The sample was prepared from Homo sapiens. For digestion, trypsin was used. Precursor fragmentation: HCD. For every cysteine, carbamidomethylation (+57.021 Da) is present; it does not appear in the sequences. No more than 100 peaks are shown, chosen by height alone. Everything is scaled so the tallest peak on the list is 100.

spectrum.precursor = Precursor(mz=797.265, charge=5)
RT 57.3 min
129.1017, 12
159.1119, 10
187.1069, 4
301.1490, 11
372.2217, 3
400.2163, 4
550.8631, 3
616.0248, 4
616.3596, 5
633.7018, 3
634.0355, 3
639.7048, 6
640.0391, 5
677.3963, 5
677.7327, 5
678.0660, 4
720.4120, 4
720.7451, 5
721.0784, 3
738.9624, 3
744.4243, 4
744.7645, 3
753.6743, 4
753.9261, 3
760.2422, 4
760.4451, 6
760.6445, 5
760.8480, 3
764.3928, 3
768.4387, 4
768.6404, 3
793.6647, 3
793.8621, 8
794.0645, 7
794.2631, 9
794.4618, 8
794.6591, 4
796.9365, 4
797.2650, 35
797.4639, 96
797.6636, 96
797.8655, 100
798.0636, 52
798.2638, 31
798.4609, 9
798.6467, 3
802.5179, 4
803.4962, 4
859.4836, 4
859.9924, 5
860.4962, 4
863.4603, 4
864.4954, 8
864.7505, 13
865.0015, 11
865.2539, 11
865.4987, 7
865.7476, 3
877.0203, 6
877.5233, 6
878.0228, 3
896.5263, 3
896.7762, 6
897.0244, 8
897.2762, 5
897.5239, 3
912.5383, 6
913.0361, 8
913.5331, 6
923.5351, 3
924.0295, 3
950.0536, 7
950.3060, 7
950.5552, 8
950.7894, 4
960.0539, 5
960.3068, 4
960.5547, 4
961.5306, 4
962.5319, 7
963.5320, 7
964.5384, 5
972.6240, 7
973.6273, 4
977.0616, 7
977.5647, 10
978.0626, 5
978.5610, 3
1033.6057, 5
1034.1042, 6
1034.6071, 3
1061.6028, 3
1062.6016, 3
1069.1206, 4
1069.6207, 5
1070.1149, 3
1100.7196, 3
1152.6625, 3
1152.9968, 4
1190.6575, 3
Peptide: SVNVKPLVTHRFPLEKALEAFETFKKGLGLKIMLK
Probability correct: 99%
Next best: none in contention
Mods: none | Chemical formula: C187H309N47O46S | Share of listed intensity explained: 67% | Bond coverage: 14 of 34 | Species: Homo sapiens | Neutral mass: 3981.289 Da | Order taken from the database: S1-V2, K5-E15, T23-K25, G27-L28, G29-K35
Assigned peaks: 129.10: y1-H2O; 159.11: a2; 187.11: b2; 301.15: b3; 372.22: a4; 400.22: b4; 550.86: y10++; 616.02: b16+++; 616.36: b16+++ isotope; 639.70: b17+++; 640.04: b17+++ isotope; 677.40: b18+++; 677.73: b18+++ isotope; 678.07: b18+++ 2nd isotope; 720.41: b19+++; 720.75: b19+++ isotope; 721.08: b19+++ 2nd isotope; 738.96: y13++; 793.66: p-H2O^5; 793.86: p-NH3^5; 794.06: p-NH3^5 isotope; 794.26: p-NH3^5 2nd isotope; 794.46: p-NH3^5 3rd isotope; 797.27: p^5; 797.46: p^5 isotope; 797.66: p^5 2nd isotope; 797.87: p^5 3rd isotope; 802.52: y7; 803.50: y14++; 859.48: b15++; 859.99: b15++ isotope; 860.50: b15++ 2nd isotope; 877.02: y15++; 877.52: y15++ isotope; 878.02: y15++ 2nd isotope; 912.54: y16++; 913.04: y16++ isotope; 913.53: y16++ 2nd isotope; 923.54: b16++; 924.03: b16++ isotope; 950.05: b17-H2O++; 950.56: b17-H2O++ isotope; 961.53: b25+++; 972.62: y9; 973.63: y9 isotope; 977.06: y17++; 977.56: y17++ isotope; 978.06: y17++ 2nd isotope; 978.56: y17++ 3rd isotope; 1033.61: y18++; 1034.10: y18++ isotope; 1034.61: y18++ 2nd isotope; 1069.12: y19++; 1069.62: y19++ isotope; 1070.11: y19++ 2nd isotope; 1100.72: y10